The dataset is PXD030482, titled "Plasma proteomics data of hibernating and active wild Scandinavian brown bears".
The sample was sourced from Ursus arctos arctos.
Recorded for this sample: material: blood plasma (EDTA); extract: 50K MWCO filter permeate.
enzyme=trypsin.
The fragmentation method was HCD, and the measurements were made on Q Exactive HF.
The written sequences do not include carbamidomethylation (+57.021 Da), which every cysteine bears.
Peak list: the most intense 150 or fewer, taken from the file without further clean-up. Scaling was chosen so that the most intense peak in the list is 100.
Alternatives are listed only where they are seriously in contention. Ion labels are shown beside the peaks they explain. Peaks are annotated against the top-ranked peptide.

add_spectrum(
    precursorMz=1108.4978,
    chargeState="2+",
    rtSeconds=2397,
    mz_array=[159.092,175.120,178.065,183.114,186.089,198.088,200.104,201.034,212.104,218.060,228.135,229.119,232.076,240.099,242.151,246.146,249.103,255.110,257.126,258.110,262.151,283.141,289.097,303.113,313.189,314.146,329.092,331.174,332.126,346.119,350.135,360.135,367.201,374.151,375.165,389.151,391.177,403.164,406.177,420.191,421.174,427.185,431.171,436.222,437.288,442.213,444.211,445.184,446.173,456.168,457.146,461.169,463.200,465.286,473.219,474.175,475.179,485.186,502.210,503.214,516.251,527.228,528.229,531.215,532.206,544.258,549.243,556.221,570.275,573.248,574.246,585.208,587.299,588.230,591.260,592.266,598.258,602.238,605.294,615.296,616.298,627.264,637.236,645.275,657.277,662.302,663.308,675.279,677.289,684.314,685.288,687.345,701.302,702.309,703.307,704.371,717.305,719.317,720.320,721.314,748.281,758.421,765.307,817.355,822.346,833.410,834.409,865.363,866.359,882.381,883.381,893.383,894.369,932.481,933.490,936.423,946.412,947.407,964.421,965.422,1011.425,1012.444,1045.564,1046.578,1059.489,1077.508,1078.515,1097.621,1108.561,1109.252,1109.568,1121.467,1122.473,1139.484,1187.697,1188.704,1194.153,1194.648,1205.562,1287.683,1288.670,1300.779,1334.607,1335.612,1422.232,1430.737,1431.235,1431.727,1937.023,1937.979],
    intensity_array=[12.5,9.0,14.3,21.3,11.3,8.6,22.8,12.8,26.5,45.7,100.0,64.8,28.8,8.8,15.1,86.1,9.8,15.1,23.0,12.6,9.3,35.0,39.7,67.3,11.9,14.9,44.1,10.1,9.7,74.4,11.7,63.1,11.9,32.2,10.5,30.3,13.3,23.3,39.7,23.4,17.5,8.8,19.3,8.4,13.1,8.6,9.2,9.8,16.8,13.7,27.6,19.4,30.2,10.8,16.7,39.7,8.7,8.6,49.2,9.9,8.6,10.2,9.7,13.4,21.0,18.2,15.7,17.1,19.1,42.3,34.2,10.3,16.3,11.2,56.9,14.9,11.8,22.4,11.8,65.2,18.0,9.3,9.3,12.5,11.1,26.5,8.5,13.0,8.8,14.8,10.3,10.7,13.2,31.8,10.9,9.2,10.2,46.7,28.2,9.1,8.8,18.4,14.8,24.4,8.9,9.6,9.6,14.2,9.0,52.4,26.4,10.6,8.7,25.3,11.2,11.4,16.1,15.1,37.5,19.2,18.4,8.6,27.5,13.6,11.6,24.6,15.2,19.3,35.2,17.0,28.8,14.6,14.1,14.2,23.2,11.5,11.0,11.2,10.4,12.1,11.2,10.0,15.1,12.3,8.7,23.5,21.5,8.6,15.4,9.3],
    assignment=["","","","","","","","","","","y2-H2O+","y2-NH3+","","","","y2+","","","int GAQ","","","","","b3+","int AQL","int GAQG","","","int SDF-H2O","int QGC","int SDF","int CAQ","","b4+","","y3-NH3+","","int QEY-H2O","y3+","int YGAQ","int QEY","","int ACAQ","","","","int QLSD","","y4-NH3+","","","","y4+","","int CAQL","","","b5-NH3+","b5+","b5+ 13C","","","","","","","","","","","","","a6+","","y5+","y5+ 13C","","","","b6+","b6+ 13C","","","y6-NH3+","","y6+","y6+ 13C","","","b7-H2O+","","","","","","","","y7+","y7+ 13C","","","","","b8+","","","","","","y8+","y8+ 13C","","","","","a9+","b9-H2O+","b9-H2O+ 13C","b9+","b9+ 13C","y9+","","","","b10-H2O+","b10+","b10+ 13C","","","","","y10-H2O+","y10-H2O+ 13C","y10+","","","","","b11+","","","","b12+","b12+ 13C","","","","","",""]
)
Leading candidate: AACAQLSDFLQEYGAQGCQV [99%]
Mods: only the fixed ones
Precursor mass error: +6.2 ppm
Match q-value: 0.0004
Observed mass: 2214.981 Da
Residues whose order the peaks leave open: A1-C3, S7-D8, Q19-V20